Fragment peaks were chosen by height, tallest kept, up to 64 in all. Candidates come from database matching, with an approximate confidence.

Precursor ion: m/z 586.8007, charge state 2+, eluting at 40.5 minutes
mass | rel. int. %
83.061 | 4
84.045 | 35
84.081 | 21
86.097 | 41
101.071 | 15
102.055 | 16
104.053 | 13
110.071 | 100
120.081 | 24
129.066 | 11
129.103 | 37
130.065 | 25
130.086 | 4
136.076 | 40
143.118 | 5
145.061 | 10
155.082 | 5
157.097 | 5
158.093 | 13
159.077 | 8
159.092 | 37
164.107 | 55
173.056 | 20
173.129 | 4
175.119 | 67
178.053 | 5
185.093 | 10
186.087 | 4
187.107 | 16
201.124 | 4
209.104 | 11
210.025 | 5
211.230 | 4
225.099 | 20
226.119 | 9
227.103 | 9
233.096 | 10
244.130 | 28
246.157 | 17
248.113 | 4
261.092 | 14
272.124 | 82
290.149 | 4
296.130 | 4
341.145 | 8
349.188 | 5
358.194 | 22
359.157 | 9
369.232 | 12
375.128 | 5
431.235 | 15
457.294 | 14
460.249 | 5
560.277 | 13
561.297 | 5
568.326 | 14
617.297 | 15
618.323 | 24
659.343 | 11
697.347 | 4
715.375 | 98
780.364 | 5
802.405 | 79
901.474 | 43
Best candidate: DGVVSPGTGLDR
Posterior probability: 99%
Modified residues: none
Molecular formula: C48H81N15O19
Calculated mass: 1171.5833 Da
Bond coverage: 9 of 11
Protein match: Glyceraldehyde-3-phosphate dehydrogenase (BN1205_016300, V5BMS8)
Residues: 981-992
Precursor neutral mass: 1171.587 Da
Order not shown by the fragments: D1-G2, G9-L10
Assigned peaks: 715.375 is y7, 272.124 is b3, 802.405 is y8, 175.119 is y1, 901.474 is y9, 86.097 is immonium L/I, 129.103 is internal GV-CO, 244.130 is a3, 618.323 is y6, 358.194 is y7++, 173.056 is b2, 187.107 is internal VS, 158.093 is y1-NH3, 145.061 is a2, 185.093 is internal SP, 159.077 is internal GT, 561.297 is y5, 349.188 is y7-H2O++, 460.249 is y4, 155.082 is internal PG, 157.097 is internal GV, 290.149 is y2

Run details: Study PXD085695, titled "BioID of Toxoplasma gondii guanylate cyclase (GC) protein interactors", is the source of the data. The biological material was derived from Toxoplasma gondii RH. The study looks for proteins that interact with the Toxoplasma gondii guanylate cyclase (GC) complex using BioID proximity labeling. Tachyzoites expressing endogenously tagged GC-BirA-3HA and parental untagged tachyzoites were labeled with biotin, and biotinylated proteins were captured on streptavidin beads and identified by LC-MS/MS, with two biological replicates per line. Sample conditions: strain: RH; material: tachyzoites (purified from human foreskin fibroblasts); treatment: biotin 160 µM; time: 18 h; medium: D10 medium on human foreskin fibroblasts; extract: streptavidin pull-down of biotinylated proteins, on-bead trypsin digest. Protease used: trypsin. Source instrument: Q Exactive.